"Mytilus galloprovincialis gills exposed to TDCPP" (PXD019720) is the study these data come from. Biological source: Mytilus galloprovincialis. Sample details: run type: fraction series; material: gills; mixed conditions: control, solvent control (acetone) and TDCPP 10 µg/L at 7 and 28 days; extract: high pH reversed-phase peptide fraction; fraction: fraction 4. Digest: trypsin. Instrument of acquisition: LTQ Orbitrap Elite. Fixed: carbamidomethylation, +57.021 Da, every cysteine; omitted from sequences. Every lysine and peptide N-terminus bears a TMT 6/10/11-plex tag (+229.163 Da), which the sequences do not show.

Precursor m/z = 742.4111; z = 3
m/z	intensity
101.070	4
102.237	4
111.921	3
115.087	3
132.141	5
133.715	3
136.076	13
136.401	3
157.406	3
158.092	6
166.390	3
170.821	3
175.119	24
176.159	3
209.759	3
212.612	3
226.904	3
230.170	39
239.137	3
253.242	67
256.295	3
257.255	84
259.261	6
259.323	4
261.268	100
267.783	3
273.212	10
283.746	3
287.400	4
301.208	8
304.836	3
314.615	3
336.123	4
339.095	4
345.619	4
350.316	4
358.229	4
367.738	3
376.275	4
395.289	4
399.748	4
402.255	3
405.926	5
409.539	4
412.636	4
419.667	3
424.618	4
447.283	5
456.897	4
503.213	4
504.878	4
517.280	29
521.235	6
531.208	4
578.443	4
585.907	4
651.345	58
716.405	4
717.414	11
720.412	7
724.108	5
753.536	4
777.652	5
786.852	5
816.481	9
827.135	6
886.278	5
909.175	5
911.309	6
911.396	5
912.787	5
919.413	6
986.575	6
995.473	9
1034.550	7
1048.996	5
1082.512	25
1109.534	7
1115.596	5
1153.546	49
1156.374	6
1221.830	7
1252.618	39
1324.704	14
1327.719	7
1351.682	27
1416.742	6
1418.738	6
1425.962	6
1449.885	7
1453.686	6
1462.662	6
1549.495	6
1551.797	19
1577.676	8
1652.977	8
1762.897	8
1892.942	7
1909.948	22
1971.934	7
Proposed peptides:
#1 ATDKVVASTQDIYAER - 99%
Modified residues: only the fixed ones
Calculated mass: 2224.2105 Da
Error: +0.4 ppm
Matched intensity: 34%
Bond coverage: 10 of 15
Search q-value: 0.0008
Protein match: Coatomer subunit gamma (MGAL_10B001934, A0A8B6BSR2)
Observed mass: 2224.211 Da
Order not shown by the fragments: T9-D11, I12-E15
Peak identities: Imm-Q at 101.070, Imm-Y at 136.076, y1-NH3 at 158.092, y1 at 175.119, intact tag at 230.170, a1 at 273.212, b1 at 301.208, b2 at 402.255, b3 at 517.280, y4-NH3 at 521.235, y5 at 651.345, y8 at 995.473, y9 at 1082.512, y10 at 1153.546, y11 at 1252.618, y12 at 1351.682